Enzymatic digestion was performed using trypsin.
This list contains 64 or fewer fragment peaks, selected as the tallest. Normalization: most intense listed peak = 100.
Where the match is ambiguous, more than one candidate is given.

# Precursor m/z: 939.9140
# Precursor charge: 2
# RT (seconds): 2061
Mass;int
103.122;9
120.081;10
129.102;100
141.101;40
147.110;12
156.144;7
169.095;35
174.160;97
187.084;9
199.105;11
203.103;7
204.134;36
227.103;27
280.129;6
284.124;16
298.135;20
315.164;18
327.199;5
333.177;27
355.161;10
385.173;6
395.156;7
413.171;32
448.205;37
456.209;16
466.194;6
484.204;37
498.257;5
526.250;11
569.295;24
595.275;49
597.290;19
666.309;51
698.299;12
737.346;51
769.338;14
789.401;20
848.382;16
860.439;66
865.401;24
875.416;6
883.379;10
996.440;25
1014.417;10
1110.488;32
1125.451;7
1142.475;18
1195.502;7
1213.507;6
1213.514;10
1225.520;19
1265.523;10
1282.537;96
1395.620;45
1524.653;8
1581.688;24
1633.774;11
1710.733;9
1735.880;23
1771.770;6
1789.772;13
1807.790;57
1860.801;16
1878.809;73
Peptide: APEGELGDNMQAAFDEGK
ID confidence: almost certain
Also possible: none close
PTMs: none | Elemental formula: C78H119N21O31S | Theoretical neutral mass: 1877.8102 Da | Error: +1.8 ppm | Measured neutral mass: 1877.813 Da | Residues the ladder does not order: none
Matched peaks:
120.081,F immonium
129.102,y1-H2O
141.101,a2
147.110,y1
169.095,b2
204.134,y2
227.103,internal PE
280.129,b3-H2O
284.124,internal PEG
298.135,b3
315.164,y3-H2O
333.177,y3
355.161,b4
448.205,y4
456.209,a5
466.194,b5-H2O
484.204,b5
526.250,internal PEGEL
569.295,a6
595.275,y5
597.290,b6
666.309,y6
737.346,y7
769.338,b8
848.382,y8-NH3
865.401,y8
883.379,b9
996.440,y9
1014.417,b10
1110.488,y10
1125.451,b11-NH3
1142.475,b11
1195.502,b12-H2O
1213.514,b12
1225.520,y11
1265.523,y12-NH3
1282.537,y12
1395.620,y13
1524.653,y14
1581.688,y15
1710.733,y16
1789.772,y17-H2O
1807.790,y17
1878.809,parent